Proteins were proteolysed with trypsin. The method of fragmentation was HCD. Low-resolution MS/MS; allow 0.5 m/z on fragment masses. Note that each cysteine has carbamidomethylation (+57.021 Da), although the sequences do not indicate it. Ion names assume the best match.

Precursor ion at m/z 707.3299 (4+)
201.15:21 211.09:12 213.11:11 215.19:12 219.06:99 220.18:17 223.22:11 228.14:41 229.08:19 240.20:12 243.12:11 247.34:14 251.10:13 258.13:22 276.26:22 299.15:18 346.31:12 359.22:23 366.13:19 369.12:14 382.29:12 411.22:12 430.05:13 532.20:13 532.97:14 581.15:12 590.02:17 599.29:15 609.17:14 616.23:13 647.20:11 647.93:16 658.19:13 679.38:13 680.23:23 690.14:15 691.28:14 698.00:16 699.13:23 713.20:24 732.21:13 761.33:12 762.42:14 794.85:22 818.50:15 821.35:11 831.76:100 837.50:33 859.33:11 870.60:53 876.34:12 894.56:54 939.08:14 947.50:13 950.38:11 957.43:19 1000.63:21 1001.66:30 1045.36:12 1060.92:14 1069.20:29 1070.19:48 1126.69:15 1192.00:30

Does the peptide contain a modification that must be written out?
No.

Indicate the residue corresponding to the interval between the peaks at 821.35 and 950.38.
The separation is 129.03, consistent with glutamate (E) at residue mass 129.04.

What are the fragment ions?
201.15 is b2-H2O, 219.06 is b2, 258.13 is y2-H2O, 276.26 is y2, 411.22 is y6++, 713.20 is y17+++, 761.33 is y12++, 821.35 is y6, 837.50 is y20+++, 894.56 is b22+++, 939.08 is b16++, 950.38 is y7, 1000.63 is y16++, 1069.20 is y17++

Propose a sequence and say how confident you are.
1) FAVQMIHSYDLLDDDLEERMEEK, confident, 99%

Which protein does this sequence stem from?
ATP-dependent helicase/nuclease subunit A (addA, P23478), residues 949 to 971.

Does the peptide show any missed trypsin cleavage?
Cleavage did not occur after R19; the total is 1.

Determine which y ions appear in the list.
y2, y6, y7, y12, y16, y17 and y20.

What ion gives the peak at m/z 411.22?
mz=411.22; ion=y6++; description=the last 6 residues (ERMEEK), charge 2+